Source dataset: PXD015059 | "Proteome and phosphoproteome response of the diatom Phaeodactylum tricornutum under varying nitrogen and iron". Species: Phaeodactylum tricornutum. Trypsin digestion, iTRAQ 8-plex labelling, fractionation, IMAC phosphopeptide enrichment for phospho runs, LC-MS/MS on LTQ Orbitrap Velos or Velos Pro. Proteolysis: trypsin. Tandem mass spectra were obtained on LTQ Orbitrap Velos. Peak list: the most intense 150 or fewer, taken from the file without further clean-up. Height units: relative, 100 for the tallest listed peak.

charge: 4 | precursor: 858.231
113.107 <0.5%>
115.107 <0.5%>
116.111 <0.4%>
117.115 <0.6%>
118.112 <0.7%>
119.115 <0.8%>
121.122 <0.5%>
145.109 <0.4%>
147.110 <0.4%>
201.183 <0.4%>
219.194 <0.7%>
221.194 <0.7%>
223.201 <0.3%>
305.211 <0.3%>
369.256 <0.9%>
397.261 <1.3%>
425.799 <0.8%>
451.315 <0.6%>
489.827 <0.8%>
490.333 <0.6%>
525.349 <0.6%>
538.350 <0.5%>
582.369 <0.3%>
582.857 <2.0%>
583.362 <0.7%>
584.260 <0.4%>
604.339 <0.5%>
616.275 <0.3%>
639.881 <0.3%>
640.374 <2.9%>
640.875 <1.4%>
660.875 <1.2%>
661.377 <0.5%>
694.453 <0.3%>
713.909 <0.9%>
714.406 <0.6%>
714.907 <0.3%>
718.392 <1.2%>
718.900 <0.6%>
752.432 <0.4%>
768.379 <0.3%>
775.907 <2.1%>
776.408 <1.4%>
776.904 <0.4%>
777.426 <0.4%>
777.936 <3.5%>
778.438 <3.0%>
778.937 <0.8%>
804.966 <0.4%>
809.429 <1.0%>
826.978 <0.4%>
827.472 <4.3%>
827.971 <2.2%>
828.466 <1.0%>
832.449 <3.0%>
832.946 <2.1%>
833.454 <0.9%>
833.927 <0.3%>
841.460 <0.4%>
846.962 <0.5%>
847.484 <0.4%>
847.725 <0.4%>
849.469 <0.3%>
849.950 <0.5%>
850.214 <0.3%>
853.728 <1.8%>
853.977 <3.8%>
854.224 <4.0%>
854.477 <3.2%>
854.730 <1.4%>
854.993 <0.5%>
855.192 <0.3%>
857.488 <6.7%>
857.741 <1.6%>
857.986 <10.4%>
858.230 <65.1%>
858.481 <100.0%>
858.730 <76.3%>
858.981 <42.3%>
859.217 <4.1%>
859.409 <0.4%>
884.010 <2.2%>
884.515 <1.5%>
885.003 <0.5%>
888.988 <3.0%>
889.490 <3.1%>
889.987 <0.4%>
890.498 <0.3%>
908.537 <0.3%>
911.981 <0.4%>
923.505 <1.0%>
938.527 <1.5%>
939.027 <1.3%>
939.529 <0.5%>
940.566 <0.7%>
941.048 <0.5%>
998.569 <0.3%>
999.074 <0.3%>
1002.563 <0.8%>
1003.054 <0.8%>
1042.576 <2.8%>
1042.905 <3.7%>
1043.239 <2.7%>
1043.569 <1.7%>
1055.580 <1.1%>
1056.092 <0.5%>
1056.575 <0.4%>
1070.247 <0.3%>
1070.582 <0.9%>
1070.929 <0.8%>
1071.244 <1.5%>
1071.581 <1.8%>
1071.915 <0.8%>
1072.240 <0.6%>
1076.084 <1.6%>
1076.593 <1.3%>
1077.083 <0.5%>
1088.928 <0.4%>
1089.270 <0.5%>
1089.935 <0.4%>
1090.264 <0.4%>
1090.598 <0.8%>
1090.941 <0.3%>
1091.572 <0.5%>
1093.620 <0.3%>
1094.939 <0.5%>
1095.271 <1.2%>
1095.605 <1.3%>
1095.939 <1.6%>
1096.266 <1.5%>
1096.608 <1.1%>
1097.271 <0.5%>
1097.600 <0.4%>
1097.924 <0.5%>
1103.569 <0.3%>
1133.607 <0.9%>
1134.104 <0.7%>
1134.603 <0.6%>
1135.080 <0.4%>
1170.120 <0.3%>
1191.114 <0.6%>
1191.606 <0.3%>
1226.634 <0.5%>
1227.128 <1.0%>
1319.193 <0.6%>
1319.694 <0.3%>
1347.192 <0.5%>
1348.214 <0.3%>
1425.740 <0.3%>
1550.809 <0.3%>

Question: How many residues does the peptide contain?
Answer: 22 residues in total.

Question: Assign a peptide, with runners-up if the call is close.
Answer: (itraq8)-K(itraq8)IQADDFQVLLDDINNADVSK(itraq8)R
Chance of being right: 99%

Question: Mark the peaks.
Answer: 113.107 reporter ion, 115.107 reporter ion, 116.111 reporter ion, 117.115 reporter ion, 118.112 reporter ion, 119.115 reporter ion, 121.122 reporter ion, 305.211 tag ion, 369.256 b1++, 397.261 y4++, 425.799 b2++, 489.827 b3++, 490.333 b3++ M+1, 525.349 b4++, 582.857 b5++, 583.362 b5++ M+1, 604.339 y8++, 640.374 b6++, 640.875 b6++ M+1, 660.875 y9++, 661.377 y9++ M+1, 694.453 y3+, 713.909 b7++, 714.406 b7++ M+1, 714.907 b7++ M+2, 718.392 y10++, 718.900 y10++ M+1, 775.907 y11++, 776.408 y11++ M+1, 776.904 y11++ M+2, 777.936 b8++, 778.438 b8++ M+1, 778.937 b8++ M+2, 827.472 b9++, 827.971 b9++ M+1, 828.466 b9++ M+2, 832.449 y12++, 832.946 y12++ M+1, 833.454 y12++ M+2, 853.728 parent-H2O++++, 853.977 parent-NH3++++, 854.224 parent-NH3++++ M+1, 854.477 parent-NH3++++ M+2, 854.730 parent-NH3++++ M+3, 858.230 parent++++, 858.481 parent++++ M+1, 858.730 parent++++ M+2, 858.981 parent++++ M+3, 884.010 b10++, 884.515 b10++ M+1, 888.988 y13++, 889.490 y13++ M+1, 889.987 y13++ M+2, 908.537 y5+, 938.527 y14++, 939.027 y14++ M+1, 939.529 y14++ M+2, 940.566 b11++, 1002.563 y15++, 1055.580 b13++, 1076.084 y16++, 1076.593 y16++ M+1, 1093.620 y7+, 1133.607 y17++, 1134.104 y17++ M+1, 1134.603 y17++ M+2, 1191.114 y18++, 1191.606 y18++ M+1, 1226.634 y19++, 1227.128 y19++ M+1, 1319.193 b18++, 1319.694 b18++ M+1, 1347.192 y21++, 1550.809 y11+

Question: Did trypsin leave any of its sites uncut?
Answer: 2; cleavage was missed after K1 and K21.

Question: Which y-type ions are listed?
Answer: y3, y4, y5, y7, y8, y9, y10, y11, y12, y13, y14, y15, y16, y17, y18, y19 and y21.

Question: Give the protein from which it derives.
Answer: AAA+ ATPase domain-containing protein (PHATRDRAFT_42728, B7FPB9), residues 481 to 502.

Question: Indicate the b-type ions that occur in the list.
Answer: b1, b2, b3, b4, b5, b6, b7, b8, b9, b10, b11, b13 and b18.